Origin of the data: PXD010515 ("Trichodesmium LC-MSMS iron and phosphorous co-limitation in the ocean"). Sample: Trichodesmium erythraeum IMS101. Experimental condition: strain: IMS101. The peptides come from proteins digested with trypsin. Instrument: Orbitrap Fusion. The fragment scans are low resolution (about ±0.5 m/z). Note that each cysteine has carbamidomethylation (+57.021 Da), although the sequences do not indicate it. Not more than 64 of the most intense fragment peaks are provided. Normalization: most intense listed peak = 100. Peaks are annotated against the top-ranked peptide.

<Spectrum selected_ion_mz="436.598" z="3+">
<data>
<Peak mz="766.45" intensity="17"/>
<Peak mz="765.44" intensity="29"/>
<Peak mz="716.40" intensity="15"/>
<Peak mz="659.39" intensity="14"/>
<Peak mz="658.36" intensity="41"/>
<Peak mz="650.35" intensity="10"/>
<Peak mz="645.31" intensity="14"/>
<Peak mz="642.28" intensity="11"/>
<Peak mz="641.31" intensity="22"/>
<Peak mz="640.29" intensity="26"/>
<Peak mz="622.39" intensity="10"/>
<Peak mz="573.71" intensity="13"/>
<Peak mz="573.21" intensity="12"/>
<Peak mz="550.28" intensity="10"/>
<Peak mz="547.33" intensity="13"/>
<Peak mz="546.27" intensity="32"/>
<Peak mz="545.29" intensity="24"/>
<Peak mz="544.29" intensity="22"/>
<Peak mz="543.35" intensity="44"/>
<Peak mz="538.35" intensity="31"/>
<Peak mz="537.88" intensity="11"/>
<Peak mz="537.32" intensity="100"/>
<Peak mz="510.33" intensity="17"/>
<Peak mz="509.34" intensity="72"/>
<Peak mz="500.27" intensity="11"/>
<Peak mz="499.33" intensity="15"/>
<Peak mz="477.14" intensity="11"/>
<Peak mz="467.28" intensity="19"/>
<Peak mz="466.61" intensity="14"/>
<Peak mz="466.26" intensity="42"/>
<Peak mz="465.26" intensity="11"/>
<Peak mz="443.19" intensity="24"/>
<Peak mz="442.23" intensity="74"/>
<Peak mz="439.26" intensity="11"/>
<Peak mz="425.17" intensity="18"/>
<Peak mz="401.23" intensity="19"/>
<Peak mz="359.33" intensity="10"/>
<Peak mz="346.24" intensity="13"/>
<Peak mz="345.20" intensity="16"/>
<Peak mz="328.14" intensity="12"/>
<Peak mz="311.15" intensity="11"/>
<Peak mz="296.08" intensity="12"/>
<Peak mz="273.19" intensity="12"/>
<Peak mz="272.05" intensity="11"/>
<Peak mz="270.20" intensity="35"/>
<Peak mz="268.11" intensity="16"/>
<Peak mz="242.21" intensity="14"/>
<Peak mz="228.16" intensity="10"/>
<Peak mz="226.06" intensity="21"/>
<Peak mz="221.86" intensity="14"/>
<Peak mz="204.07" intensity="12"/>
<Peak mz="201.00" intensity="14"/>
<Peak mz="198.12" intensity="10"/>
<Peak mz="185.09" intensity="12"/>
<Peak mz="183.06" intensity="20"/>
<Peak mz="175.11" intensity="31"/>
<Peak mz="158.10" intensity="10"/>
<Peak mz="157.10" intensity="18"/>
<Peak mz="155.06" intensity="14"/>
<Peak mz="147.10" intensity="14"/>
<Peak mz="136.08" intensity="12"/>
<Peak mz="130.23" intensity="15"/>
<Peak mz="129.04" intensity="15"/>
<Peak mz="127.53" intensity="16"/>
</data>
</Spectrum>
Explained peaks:
m/z 175.11: y1 +R
m/z 345.20: y3 +LG
m/z 442.23: y4 +P
m/z 543.35: y5 +T
m/z 658.36: y6 +D
m/z 270.20: b2 +RL
m/z 466.26: b4 +PV
m/z 537.32: b5 +A
m/z 650.35: b6 +I
m/z 765.44: b7 +D
m/z 157.10: y1-H2O
m/z 328.14: y3-NH3
m/z 242.21: a2
m/z 509.34: a5
m/z 443.19: y4 iso1
m/z 659.39: y6 iso1
m/z 766.45: b7 iso1
Peptide candidates:
  RLPVAIDTPLGR 0.99
Modified residues: none | Molecular formula: C58H102N18O16 | Monoisotopic mass: 1306.7721 Da | Share of listed intensity explained: 46% | Bonds covered: 8 of 11 | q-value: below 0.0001